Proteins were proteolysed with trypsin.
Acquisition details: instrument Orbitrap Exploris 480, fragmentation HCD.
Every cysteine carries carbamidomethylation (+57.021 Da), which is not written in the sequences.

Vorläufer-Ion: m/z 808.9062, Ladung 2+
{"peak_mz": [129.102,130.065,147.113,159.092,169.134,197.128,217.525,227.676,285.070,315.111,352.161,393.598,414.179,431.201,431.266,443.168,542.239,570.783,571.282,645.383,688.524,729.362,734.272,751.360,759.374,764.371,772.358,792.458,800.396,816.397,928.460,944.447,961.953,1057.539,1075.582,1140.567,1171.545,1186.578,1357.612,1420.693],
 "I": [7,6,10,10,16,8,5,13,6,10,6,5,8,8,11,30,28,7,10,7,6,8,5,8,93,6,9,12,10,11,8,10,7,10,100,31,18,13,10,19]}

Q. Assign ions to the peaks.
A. 147.113: y1 +K | 431.266: y4 +GNI | 645.383: y6 +TL | 792.458: y7 +F | 1075.582: y10 +PGE | 1420.693: y13 +GCQ | 759.374: y14^2 +P | 197.128: b2 +VP | 414.179: b4 +GC | 542.239: b5 +Q | 1186.578: b11 | 1357.612: b13 +GN | 129.102: y1-H2O | 169.134: a2 | 800.396: precursor-NH3^2 | 315.111: int. PGC | 443.168: int. PGCQ

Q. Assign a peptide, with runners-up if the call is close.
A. VPGCQPGEFTLGNIK
Confidence in the match: 99%